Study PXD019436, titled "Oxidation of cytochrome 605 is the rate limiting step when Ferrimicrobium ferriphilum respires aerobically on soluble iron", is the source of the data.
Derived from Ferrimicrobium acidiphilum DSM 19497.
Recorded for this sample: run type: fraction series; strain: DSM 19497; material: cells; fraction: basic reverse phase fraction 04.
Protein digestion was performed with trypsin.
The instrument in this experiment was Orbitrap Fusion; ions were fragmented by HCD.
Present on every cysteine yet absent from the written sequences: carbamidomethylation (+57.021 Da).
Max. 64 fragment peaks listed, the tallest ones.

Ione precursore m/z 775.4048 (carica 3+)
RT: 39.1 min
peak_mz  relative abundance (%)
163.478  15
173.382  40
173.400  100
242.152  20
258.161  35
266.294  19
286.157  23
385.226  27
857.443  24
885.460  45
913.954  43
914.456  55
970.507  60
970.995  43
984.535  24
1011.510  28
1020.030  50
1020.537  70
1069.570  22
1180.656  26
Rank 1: WVVLNGQDLETVVTASHSVNR (prob. 90%)
Mods: none | Formula: C101H162N30O33 | Mass error: +0.2 ppm | Share of listed intensity explained: 54% | Backbone bonds with an ion: 5 of 20 | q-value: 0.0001 | Protein match: Uncharacterized protein (FEAC_22180, A0A0D8FSU3) | Residues: 85-105 | Taxon: Ferrimicrobium acidiphilum | Observed mass: 2323.193 Da
Fragment ions: 258.161 = a2, 286.157 = b2, 385.226 = b3, 913.954 = y17++, 914.456 = y17++ 13C, 970.507 = y9, 1011.510 = y19-NH3++, 1020.030 = y19++, 1020.537 = y19++ 13C, 1069.570 = y10